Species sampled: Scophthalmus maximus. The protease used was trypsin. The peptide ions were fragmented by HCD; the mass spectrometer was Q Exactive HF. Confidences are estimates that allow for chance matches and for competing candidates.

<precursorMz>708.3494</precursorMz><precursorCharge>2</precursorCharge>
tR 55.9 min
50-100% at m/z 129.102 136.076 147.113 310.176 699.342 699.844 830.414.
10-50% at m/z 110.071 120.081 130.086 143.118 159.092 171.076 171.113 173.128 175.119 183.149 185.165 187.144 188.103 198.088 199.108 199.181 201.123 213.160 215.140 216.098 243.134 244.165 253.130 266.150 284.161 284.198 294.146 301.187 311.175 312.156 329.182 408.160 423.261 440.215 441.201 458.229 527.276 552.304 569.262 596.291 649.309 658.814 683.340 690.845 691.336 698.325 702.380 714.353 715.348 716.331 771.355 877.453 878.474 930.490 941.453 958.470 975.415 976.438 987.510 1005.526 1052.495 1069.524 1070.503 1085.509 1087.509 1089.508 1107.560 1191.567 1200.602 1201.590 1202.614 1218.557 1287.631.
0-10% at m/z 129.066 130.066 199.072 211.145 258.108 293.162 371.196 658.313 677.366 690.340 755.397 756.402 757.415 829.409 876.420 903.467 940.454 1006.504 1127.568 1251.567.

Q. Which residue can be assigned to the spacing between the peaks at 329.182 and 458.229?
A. Gap: 129.047 | Match: glutamate (E) | Residue mass: 129.043

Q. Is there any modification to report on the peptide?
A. No, none to report.

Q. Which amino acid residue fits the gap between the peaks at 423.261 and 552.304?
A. Observed 129.043, residue mass 129.043, matched to glutamate (E).

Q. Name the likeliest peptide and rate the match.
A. {"QSLEQFMEIYK": "almost certain"}

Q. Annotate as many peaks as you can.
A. p-NH3 2+ (699.844), p-H2O 2+ (699.342), imm Y (136.076), y6 (830.414), y1 (147.113), y2 (310.176), y1-H2O (129.102), y7 (958.470), imm F (120.081), y8 (1087.509), y5 (683.340), y7-NH3 (941.453), y9 (1200.602), b2 (216.098), b8-H2O (975.415), internal LE (243.134), y1-NH3 (130.086), a3 (301.187), b3-H2O (311.175), y3 (423.261), y4 (552.304), b2-H2O (198.088), b3-NH3 (312.156), b4-H2O (440.215), internal SL-CO (173.128), b4-NH3 (441.201), internal SL (201.123), b6-NH3 (716.331), internal LE-CO (215.140), b5-NH3 (569.262), y10 (1287.631), a2 (188.103), b6-H2O (715.348), internal FME (408.160), b4 (458.229), b3 (329.182), y7-H2O (940.454), b10-H2O (1251.567), b2-NH3 (199.072), internal EQ (258.108)